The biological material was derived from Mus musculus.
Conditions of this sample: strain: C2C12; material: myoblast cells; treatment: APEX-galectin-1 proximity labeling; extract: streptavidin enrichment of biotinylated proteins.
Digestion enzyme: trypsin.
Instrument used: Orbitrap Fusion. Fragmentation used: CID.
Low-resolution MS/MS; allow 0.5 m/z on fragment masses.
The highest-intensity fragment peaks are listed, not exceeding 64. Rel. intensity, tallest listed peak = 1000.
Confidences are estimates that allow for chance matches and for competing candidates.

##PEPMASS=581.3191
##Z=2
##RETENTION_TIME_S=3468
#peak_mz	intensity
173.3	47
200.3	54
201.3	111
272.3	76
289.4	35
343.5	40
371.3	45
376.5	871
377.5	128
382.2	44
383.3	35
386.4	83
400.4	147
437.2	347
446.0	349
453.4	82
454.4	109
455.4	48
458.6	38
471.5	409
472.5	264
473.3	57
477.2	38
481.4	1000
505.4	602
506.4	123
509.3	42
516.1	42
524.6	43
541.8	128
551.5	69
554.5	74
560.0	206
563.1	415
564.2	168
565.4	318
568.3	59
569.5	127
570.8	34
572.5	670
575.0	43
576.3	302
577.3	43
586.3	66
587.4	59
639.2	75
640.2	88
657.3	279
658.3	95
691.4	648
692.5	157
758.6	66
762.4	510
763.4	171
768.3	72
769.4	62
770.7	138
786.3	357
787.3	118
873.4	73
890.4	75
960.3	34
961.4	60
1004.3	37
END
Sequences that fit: {"SLAQADAEK(+229.16)": "near certain, 99%"}
Formula: C46[13C]4H85N12[15N]O18
Matched intensity: 72%
Cleavages seen: 7 of 8
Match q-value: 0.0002
Source protein: Plectin (Plec, Q9QXS1)
Taxon: Mus musculus
Explained peaks:
173.3,a2+
201.3,b2+
272.3,b3+
376.5,y1+
377.5,y1+ isotope
382.2,b4-H2O+
400.4,b4+
446.0,y6++
453.4,b5-H2O+
454.4,b5-NH3+
471.5,b5+
481.4,y7++
505.4,y2+
506.4,y2+ isotope
568.3,b6-H2O+
572.5,precursor-H2O++
576.3,y3+
577.3,y3+ isotope
586.3,b6+
639.2,b7-H2O+
640.2,b7-NH3+
657.3,b7+
658.3,b7+ isotope
691.4,y4+
692.5,y4+ isotope
762.4,y5+
763.4,y5+ isotope
768.3,b8-H2O+
786.3,b8+
787.3,b8+ isotope
873.4,y6-NH3+
890.4,y6+
961.4,y7+